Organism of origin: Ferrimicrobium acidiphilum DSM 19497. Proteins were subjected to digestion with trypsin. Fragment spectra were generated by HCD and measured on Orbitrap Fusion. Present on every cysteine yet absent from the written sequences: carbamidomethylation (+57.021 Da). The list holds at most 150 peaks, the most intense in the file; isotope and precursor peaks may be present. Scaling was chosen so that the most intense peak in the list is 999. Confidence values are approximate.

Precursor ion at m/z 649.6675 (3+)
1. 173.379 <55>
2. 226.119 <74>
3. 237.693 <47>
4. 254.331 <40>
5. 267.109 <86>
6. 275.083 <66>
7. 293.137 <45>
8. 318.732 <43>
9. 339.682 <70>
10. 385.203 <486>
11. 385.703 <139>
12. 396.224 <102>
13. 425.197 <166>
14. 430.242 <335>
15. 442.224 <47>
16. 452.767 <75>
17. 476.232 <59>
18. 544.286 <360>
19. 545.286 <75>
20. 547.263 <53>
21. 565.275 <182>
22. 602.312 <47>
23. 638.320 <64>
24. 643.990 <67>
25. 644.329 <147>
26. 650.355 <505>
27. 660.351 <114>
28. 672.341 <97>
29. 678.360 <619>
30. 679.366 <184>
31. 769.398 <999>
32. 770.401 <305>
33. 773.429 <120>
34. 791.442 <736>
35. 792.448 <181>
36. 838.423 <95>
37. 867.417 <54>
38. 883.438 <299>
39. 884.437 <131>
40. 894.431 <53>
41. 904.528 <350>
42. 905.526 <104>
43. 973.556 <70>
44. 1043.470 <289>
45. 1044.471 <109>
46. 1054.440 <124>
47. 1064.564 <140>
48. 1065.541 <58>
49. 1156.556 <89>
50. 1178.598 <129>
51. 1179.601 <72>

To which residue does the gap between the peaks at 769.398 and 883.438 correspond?
Difference 114.040, in line with asparagine (N) (residue mass 114.043).

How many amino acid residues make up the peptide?
It contains 17 residues.

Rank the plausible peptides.
EHVQAIILCNPQNPTGR
Confidence: very strong, 99%
Other contenders: -

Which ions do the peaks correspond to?
226.119 internal PQ | 267.109 b2 | 275.083 internal CN | 339.682 b6²⁺ | 385.203 y7²⁺ | 385.703 y7²⁺ isotope | 396.224 b7²⁺ | 430.242 y4 | 442.224 y8²⁺ | 452.767 b8²⁺ | 476.232 b4-H2O | 544.286 y5 | 545.286 y5 isotope | 547.263 b5-H2O | 565.275 b5 | 643.990 precursor-NH3³⁺ | 644.329 precursor-NH3³⁺ isotope | 660.351 b6-H2O | 672.341 y6 | 678.360 b6 | 679.366 b6 isotope | 769.398 y7 | 770.401 y7 isotope | 773.429 b7-H2O | 791.442 b7 | 792.448 b7 isotope | 883.438 y8 | 884.437 y8 isotope | 904.528 b8 | 905.526 b8 isotope | 1043.470 y9 | 1044.471 y9 isotope | 1064.564 b9 | 1156.556 y10 | 1178.598 b10 | 1179.601 b10 isotope

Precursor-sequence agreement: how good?
The theoretical value, m/z 649.6670, yields a relative error of +0.7 ppm.